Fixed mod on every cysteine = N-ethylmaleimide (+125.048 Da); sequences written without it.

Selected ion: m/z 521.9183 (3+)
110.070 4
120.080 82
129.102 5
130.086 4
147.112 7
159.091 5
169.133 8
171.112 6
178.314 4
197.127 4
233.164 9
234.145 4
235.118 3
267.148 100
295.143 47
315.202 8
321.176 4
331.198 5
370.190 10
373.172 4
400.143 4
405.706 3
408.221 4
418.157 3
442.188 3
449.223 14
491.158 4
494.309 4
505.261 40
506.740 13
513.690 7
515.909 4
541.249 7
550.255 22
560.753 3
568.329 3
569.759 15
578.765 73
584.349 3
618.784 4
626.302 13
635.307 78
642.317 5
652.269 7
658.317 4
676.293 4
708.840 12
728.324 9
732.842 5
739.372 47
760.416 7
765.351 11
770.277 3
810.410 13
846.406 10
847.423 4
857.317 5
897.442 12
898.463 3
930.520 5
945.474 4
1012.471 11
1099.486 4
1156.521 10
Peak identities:
- 147.11: y1+ +K
- 234.15: y2+ +S
- 321.18: y3+ +S
- 505.26: y5+ +PS
- 642.32: y6+ +H
- 739.37: y7+ +P
- 370.19: y7++
- 810.41: y8+ +A
- 405.71: y8++
- 897.44: y9+ +S
- 449.22: y9++
- 1012.47: y10+ +D
- 506.74: y10++
- 1099.49: y11+ +S
- 550.26: y11++
- 635.31: y13++ +LG
- 708.84: y14++ +F
- 295.14: b2+ +FF
- 408.22: b3+ +L
- 1156.52: b11+
- 578.77: b11++
- 129.10: y1-H2O+
- 130.09: y1-NH3+
- 541.25: y11-H2O++
- 626.30: y13-H2O++
- 569.76: b11-H2O++
- 267.15: a2+
- 515.91: precursor-H2O+++
- 171.11: int. LG
- 235.12: int. PH
- 373.17: int. LGSD
- 110.07: immonium H
- 120.08: immonium F
Proposed peptides:
1. FFLGSDSAPHPSSSK [0.99]
Modified residues: none; Theoretical neutral mass: 1562.7365 Da; Bonds covered: 14 of 14; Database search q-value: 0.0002; Measured neutral mass: 1562.733 Da

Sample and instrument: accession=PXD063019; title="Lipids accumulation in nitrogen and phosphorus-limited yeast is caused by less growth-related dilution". The study's record names Yarrowia lipolytica and Rhodotorula toruloides. Experimental condition: strain: IFO0880; material: cells; method: label-free data-dependent acquisition, Orbitrap Fusion Lumos. Protein cleavage by trypsin. Peptide fragmentation: HCD.